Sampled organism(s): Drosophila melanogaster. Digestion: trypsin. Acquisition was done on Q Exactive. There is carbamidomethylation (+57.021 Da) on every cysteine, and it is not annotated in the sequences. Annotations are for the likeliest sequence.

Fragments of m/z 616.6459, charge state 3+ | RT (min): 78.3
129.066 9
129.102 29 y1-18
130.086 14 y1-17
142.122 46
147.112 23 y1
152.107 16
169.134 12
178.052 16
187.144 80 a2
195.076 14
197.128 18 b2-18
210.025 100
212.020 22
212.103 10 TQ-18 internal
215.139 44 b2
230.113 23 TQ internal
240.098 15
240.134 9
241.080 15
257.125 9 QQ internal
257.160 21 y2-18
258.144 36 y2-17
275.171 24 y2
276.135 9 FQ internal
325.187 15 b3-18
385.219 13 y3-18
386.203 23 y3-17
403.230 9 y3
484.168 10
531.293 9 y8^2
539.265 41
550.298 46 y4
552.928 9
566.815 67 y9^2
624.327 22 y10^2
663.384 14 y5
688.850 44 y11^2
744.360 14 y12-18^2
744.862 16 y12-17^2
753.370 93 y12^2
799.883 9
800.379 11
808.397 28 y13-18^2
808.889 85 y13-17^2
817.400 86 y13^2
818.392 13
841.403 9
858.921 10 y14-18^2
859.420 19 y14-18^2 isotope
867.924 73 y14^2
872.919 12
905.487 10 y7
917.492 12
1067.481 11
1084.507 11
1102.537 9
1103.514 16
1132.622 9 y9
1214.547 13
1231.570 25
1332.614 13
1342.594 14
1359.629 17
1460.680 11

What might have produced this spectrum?
LTQEEDARNQLFQQK (high, 99%)

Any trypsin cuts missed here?
1; cleavage was missed after R8.

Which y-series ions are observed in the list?
y1, y2, y3, y4, y5, y7, y8, y9, y10, y11, y12, y13 and y14.